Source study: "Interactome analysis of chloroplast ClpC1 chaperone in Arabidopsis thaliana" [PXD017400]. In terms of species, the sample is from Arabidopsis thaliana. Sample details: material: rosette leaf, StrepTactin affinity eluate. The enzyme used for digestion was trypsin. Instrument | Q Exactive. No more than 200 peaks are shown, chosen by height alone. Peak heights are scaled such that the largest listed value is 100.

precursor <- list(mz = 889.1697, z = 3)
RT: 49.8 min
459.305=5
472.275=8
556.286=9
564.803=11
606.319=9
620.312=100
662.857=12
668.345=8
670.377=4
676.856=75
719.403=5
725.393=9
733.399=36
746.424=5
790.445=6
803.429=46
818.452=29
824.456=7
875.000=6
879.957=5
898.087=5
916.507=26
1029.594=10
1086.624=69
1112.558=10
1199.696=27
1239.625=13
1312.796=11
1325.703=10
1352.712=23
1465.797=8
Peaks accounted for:
  556.286 b10++
  620.312 b11++
  668.345 b12-NH3++
  676.856 b12++
  725.393 b6
  733.399 b13++
  803.429 y9
  818.452 b15++
  824.456 b7
  875.000 b16++
  916.507 y10
  1029.594 y11
  1086.624 y12
  1199.696 y13
  1239.625 b11
  1312.796 y14
  1352.712 b12
  1465.797 b13
Candidate: RLGHNFVGTEQILLGLIGEGTGIAAK selected as M+1
ID confidence: high, 90%
Other possibilities: none close
Theoretical neutral mass: 2663.4759 Da; Share of listed intensity explained: 84%; Bonds covered: 10 of 25; Measured neutral mass: 2664.487 Da (M+1 peak)